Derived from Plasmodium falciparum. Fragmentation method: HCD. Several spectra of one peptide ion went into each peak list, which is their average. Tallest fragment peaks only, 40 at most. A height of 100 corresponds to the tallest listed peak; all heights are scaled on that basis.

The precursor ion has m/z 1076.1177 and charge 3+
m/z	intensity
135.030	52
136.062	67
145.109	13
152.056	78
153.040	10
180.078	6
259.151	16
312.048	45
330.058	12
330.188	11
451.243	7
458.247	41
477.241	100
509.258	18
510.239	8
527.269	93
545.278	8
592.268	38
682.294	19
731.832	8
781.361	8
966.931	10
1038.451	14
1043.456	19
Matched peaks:
| m/z | ion |
|---|---|
| 477.24 | y4 |
| 592.27 | y5 |
| 682.29 | y12(2+) |
| 731.83 | y13(2+) |
| 781.36 | y14(2+) |
| 966.93 | y17(2+) |
| 259.15 | b1 |
| 330.19 | b2 |
| 458.25 | b3 |
| 527.27 | b4-H3PO4 |
| 1043.46 | prec-H3PO4(3+) |
| 145.11 | intact tag |
Suggested sequence: [iTRAQ4plex]-NAQS[Phospho]PNNDNDQNEVVGANEREDDSTNR
Match probability: 0.90
Mods: an iTRAQ 4-plex tag on the N-terminus and phosphorylation on S4
Share of listed intensity explained: 54%
Cleavages seen: 9 of 26